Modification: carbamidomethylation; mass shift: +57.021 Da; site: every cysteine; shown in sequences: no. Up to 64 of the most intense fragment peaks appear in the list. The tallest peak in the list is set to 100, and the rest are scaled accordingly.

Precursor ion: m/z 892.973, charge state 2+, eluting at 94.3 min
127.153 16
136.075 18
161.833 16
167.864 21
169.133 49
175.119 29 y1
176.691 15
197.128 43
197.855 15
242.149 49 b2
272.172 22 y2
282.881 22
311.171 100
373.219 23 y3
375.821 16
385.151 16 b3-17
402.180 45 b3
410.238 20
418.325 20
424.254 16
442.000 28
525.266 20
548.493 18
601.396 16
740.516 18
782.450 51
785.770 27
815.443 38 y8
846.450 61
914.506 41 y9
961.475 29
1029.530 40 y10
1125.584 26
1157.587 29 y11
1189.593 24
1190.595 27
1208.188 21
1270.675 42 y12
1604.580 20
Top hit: IQCILQDVGSNIATPR - confident, 99%
Modified residues: only the fixed ones | Calculated monoisotopic mass: 1783.9251 Da | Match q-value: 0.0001 | From protein: Corrinoid adenosyltransferase MMAB (MMAB, A0A671YBT9) | Location: 106-121 | Protein's organism: Sparus aurata | Precursor neutral mass: 1783.931 Da

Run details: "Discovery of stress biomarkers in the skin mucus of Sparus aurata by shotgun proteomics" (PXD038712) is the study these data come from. The sample is from Sparus aurata. Experimental condition: material: skin mucus; treatment: hypoxia. Proteins were subjected to digestion with trypsin. The data come from Q Exactive.